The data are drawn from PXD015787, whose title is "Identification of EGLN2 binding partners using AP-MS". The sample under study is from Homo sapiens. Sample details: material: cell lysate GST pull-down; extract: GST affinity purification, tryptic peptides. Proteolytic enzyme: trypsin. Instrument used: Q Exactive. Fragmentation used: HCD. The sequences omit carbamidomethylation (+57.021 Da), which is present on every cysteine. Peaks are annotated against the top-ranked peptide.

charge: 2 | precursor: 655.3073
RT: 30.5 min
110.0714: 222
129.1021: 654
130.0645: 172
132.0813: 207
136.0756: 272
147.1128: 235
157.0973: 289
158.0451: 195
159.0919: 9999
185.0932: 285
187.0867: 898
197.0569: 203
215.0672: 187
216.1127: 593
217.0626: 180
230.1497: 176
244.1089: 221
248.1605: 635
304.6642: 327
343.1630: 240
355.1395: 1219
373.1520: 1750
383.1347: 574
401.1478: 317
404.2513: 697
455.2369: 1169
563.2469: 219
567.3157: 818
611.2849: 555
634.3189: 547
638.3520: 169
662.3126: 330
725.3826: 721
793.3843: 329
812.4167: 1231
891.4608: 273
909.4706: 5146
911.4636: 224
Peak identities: y1 (147.1128) | y2 (248.1605) | y4 (404.2513) | y5 (567.3157) | y6 (638.3520) | y7 (725.3826) | y8 (812.4167) | y9 (909.4706) | y9++ (455.2369) | b1 (158.0451) | b2 (215.0672) | b3 (401.1478) | y1-H2O (129.1021) | y2-H2O (230.1497) | y9-H2O (891.4608) | b2-H2O (197.0569) | b3-H2O (383.1347) | a3 (373.1520) | internal GV (157.0973) | internal PS (185.0932) | internal GW-CO (216.1127) | internal GW (244.1089) | internal PSSA (343.1630) | internal PSSAYG (563.2469) | imm. Y (136.0756) | imm. W (159.0919)
Call: [Formyl]-EGWPSSAYGVTK
Conf.: 80%
Lower-ranked matches: none
Neutral mass: 1308.600 Da